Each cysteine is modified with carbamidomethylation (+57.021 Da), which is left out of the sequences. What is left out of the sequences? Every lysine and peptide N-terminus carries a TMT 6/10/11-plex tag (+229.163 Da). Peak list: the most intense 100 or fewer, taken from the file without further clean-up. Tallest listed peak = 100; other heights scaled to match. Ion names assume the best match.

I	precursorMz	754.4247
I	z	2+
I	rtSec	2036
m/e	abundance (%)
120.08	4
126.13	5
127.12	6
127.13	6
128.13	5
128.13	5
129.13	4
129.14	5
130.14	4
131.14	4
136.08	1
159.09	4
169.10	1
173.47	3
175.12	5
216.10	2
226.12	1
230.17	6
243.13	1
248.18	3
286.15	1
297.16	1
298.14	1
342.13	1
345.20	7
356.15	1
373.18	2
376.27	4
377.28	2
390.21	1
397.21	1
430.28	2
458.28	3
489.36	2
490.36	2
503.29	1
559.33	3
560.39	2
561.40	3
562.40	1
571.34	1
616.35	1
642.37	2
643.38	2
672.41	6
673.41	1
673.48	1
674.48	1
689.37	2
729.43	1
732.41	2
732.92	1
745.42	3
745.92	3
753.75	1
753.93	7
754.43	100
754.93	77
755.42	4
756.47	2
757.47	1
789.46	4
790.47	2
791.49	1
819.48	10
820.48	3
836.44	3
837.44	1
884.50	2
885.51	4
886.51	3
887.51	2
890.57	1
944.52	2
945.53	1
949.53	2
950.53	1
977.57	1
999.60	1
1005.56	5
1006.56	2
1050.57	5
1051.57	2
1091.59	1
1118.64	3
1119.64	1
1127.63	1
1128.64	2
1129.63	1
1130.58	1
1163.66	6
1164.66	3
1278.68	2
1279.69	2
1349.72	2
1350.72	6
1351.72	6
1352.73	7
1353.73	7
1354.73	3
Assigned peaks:
754.43	p++
754.93	p++ iso1
819.48	b5+
345.20	b1+
127.12	reporter ion
672.41	b4+
1163.66	y9+
230.17	whole tag
127.13	reporter ion
128.13	reporter ion
126.13	reporter ion
1050.57	y8+
128.13	reporter ion
175.12	y1+
129.14	reporter ion
1005.56	b6+
130.14	reporter ion
129.13	reporter ion
159.09	imm W
131.14	reporter ion
120.08	imm F
755.42	p++ iso2
745.42	p-H2O++
559.33	b3+
1164.66	y9+ iso1
836.44	y6+
820.48	b5+ iso1
745.92	p-H2O++ iso1
458.28	b2+
1118.64	b7+
1006.56	b6+ iso1
949.53	y7+
1051.57	y8+ iso1
689.37	y5+
216.10	int. SQ
373.18	y3-NH3+
430.28	a2+
503.29	y4+
1119.64	b7+ iso1
977.57	a6+
390.21	y3+
791.49	a5+
673.41	b4+ iso1
950.53	y7+ iso1
286.15	y2-NH3+
837.44	y6+ iso1
Best candidate: DITLFWLSQR (99%)
Formula: C68[13C]4H111N16[15N]O18 | Calculated mass: 1506.8398 Da | Intensity explained: 73% | Backbone bonds with an ion: 8 of 9 | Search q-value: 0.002 | From protein: AMP-dependent synthetase/ligase domain-containing protein (CTHT_0028540, G0S7R4) | Observed mass: 1506.835 Da

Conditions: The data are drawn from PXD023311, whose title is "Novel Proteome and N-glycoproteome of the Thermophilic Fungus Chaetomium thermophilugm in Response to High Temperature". Taxon: Thermochaetoides thermophila. Sample details: strain: CGMCC 3.17990; material: mycelium; medium: CCM medium; time: 3 days growth; temperature: 30, 50 and 55 °C mixed in one TMT set; fraction: 9. The proteins underwent trypsin digestion. The peptide ions were fragmented by HCD; the mass spectrometer was Q Exactive Plus.